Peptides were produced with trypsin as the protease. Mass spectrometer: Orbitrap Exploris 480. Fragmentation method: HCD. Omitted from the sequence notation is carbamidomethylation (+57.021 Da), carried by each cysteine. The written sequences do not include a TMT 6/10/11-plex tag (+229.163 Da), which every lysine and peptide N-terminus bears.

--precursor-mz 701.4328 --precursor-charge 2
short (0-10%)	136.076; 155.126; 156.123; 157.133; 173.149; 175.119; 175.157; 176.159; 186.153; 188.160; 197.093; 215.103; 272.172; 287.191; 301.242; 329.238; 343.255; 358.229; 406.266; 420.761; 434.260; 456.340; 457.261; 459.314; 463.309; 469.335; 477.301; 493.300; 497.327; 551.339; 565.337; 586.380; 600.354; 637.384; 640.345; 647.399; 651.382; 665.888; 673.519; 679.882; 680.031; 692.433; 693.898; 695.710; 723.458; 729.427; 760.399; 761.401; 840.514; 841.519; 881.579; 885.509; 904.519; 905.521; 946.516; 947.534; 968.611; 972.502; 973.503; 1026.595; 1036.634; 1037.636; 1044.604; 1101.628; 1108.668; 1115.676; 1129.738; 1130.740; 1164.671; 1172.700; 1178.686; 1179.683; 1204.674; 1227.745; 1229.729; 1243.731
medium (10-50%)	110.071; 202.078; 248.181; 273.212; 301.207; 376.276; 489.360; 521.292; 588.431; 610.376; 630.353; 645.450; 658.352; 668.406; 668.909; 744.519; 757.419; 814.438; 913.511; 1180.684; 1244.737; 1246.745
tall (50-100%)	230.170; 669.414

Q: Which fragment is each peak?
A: 376.276 y1 +K, 489.360 y2 +L, 588.431 y3 +V, 645.450 y4 +G, 744.519 y5 +V, 881.579 y6 +H, 968.611 y7 +S, 1115.676 y8 +F, 287.191 b1 +G, 434.260 b2 +F, 521.292 b3 +S, 658.352 b4 +H, 757.419 b5 +V, 814.438 b6 +G, 913.511 b7 +V, 457.261 b7++, 1026.595 b8 +L, 640.345 b4-H2O, 406.266 a2, 493.300 a3, 630.353 a4, 729.427 a5, 885.509 a7, 692.433 precursor-H2O++, 110.071 H immonium, 230.170 tag ion

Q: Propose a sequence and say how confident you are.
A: GFSHVGVLK
Certainty: confident